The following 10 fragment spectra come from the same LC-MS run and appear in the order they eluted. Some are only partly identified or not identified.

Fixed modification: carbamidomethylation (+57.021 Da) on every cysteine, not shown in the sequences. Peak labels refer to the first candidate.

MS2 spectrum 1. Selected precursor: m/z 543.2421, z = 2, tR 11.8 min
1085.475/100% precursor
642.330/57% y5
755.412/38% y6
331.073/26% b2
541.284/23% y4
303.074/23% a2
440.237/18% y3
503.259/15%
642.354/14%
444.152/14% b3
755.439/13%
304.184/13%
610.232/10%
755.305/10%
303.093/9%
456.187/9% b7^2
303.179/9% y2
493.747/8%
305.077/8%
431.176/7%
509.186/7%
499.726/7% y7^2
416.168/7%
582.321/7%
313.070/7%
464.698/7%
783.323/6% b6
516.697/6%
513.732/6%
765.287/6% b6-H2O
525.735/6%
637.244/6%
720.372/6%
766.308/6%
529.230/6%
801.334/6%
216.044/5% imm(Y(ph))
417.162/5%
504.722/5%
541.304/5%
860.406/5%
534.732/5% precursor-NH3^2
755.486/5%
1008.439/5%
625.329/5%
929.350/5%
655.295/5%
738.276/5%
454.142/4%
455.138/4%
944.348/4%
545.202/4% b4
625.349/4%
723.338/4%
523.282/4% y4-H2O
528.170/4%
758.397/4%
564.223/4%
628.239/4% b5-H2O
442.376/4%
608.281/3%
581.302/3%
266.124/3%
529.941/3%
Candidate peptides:
1. SY[Phospho]LTTHQR [99%]
Backbone bonds with an ion: 7 of 7 | Taxon: Homo sapiens

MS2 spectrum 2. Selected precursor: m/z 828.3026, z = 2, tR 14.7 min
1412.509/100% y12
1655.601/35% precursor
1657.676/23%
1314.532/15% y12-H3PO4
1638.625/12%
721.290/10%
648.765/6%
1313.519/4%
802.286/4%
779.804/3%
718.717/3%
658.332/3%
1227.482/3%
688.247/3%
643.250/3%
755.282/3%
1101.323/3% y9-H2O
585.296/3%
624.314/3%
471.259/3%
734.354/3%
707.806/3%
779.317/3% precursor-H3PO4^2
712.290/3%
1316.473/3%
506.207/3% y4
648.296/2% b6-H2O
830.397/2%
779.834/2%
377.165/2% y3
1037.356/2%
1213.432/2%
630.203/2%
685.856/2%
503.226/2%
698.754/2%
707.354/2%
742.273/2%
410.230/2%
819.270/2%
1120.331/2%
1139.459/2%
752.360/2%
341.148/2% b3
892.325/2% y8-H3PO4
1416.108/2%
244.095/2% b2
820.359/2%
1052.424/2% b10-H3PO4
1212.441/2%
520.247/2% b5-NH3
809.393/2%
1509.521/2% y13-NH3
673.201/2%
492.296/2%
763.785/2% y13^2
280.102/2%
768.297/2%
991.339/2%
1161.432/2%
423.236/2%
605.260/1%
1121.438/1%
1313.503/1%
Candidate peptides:
1. ENPPVEDS[Phospho]SDEDDK [50%]
2. ENPPVEDSS[Phospho]DEDDK [40%]
Same sequence; the site is what is uncertain.
Taxon: Homo sapiens

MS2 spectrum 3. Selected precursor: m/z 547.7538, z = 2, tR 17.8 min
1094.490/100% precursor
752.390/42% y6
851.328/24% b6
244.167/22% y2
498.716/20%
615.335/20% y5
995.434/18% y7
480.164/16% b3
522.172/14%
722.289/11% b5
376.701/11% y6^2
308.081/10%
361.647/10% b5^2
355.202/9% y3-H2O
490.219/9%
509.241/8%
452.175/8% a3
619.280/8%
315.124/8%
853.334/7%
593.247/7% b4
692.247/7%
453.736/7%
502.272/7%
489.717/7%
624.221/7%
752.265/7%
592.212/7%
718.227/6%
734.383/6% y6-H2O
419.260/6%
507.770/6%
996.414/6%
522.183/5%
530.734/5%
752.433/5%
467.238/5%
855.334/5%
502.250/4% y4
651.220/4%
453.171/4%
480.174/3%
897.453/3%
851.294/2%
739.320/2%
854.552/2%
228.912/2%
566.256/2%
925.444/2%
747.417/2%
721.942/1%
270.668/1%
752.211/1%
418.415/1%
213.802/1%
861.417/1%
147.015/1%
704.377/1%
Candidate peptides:
1. VY[Phospho]HLEEPK [99%]
Backbone bonds with an ion: 6 of 7 | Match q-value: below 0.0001 | Taxon: Homo sapiens

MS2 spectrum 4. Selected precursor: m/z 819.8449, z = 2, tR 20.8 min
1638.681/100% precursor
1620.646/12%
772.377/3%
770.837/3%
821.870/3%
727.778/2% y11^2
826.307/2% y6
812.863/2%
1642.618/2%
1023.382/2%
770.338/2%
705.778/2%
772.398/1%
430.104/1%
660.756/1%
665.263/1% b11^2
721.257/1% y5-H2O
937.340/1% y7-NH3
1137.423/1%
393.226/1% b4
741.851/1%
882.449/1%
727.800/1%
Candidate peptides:
1. AIAHYEQSADY[Phospho]YK [75%]
2. AIAHYEQSADYY[Phospho]K [10%]
3. AIAHYEQS[Phospho]ADYYK [5%]
Same sequence; the site is what is uncertain.

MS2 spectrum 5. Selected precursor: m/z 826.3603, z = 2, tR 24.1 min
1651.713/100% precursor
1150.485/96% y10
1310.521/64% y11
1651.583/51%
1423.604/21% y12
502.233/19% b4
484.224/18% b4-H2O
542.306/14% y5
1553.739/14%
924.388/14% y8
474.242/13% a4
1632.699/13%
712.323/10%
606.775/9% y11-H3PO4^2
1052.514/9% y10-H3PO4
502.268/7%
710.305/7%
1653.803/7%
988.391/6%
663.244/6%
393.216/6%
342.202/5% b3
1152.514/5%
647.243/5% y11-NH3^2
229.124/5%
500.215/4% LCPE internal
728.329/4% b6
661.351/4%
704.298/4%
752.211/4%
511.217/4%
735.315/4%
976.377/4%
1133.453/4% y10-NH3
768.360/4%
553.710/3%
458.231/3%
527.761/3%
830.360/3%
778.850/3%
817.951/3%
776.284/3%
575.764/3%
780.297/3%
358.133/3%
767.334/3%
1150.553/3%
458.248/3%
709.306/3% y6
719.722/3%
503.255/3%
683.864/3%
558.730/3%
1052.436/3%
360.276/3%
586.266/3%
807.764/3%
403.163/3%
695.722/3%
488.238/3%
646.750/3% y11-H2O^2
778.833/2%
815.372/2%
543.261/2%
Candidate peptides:
1. EVLCPESQS[Phospho]PNGVR [99%]
Backbone bonds with an ion: 6 of 13 | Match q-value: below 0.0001 | Taxon: Homo sapiens

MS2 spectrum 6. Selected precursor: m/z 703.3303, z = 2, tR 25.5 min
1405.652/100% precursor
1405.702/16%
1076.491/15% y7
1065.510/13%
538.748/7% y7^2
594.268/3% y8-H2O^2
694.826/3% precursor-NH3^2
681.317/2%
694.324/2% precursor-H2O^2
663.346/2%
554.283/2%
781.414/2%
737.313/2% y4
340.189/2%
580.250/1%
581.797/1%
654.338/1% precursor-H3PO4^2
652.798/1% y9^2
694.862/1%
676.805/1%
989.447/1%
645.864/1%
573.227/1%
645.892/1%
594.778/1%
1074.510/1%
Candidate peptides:
1. TVEPLEY[Phospho]YRR [50%]
2. TVEPLEYY[Phospho]RR [40%]
Same sequence; the site is what is uncertain.
Taxon: Homo sapiens

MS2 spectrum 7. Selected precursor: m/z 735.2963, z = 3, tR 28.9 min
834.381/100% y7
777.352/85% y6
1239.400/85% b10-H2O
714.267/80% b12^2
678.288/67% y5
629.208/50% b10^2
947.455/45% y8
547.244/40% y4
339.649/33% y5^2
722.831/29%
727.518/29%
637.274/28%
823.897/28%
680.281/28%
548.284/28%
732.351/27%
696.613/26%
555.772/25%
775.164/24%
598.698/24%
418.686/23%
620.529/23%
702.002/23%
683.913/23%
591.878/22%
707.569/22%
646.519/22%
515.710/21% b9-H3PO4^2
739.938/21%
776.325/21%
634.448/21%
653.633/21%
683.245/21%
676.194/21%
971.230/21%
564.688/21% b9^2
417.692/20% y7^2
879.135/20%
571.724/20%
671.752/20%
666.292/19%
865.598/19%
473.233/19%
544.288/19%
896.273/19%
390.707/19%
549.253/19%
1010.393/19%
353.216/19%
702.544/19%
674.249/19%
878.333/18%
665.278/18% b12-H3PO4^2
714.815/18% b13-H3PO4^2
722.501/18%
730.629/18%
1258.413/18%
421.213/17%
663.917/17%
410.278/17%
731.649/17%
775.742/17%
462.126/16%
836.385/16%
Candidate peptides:
1. S[Phospho]DNEDKEETELGVMEDQR [85%]
Backbone bonds with an ion: 6 of 17 | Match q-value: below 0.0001 | Taxon: Homo sapiens

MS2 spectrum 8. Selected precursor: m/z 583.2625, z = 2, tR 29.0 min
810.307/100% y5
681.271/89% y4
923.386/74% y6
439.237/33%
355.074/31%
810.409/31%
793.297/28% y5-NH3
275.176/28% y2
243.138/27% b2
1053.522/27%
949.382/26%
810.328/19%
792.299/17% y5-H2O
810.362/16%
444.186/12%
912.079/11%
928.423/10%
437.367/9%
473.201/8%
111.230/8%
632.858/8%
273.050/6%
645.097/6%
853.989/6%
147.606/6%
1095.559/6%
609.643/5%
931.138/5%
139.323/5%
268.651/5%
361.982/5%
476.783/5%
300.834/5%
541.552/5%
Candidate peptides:
1. ELLEYY[Phospho]QK [80%]
2. ELLEY[Phospho]YQK [15%]
Same sequence; the site is what is uncertain.
Taxon: Homo sapiens

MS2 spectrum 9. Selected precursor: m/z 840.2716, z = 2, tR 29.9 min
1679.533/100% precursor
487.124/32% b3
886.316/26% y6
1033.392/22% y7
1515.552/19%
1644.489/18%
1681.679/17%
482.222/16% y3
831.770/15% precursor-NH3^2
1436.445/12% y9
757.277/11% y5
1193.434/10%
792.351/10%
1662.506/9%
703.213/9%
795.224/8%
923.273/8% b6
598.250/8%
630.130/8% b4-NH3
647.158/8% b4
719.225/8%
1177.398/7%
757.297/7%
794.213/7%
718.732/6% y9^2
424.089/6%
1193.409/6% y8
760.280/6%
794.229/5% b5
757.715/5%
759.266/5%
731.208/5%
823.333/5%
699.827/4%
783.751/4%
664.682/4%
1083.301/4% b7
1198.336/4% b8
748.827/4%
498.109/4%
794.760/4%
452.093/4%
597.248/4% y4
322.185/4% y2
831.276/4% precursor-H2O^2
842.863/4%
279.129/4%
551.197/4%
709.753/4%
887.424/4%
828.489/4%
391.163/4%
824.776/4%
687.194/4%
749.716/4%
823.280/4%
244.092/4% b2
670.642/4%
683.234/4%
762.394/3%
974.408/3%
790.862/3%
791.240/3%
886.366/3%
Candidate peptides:
1. DQY[Phospho]CFECDCFR [99%]
Backbone bonds with an ion: 8 of 10 | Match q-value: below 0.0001 | Taxon: Homo sapiens

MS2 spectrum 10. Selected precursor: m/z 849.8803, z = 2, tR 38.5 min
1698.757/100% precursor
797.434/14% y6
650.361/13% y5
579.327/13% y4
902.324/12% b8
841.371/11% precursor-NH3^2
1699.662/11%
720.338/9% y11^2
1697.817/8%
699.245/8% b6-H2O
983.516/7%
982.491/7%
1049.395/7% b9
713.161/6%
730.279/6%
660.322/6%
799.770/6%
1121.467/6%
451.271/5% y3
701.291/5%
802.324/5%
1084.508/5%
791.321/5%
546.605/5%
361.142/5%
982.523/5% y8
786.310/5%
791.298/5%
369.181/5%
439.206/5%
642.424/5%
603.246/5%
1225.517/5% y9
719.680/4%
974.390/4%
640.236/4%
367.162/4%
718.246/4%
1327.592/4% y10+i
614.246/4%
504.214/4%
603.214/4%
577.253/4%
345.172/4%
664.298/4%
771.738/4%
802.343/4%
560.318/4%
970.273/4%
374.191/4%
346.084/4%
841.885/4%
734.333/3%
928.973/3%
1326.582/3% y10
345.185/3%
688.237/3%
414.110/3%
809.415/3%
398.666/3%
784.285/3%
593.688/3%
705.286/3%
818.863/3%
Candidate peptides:
1. SGDITY[Phospho]GQFAQLYR [90%]
2. SGDIT[Phospho]YGQFAQLYR [5%]
Same sequence; the site is what is uncertain.
Backbone bonds with an ion: 8 of 13 | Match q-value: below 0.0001 | Taxon: Homo sapiens

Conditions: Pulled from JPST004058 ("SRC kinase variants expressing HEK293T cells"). The biological material was derived from Homo sapiens. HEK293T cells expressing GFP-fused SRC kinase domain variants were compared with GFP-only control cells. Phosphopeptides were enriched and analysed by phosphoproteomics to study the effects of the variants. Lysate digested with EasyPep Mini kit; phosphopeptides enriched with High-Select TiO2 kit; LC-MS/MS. Sample details: strain: HEK293T; material: cell lysate; extract: TiO2 phosphopeptide enrichment. The digest was prepared with trypsin.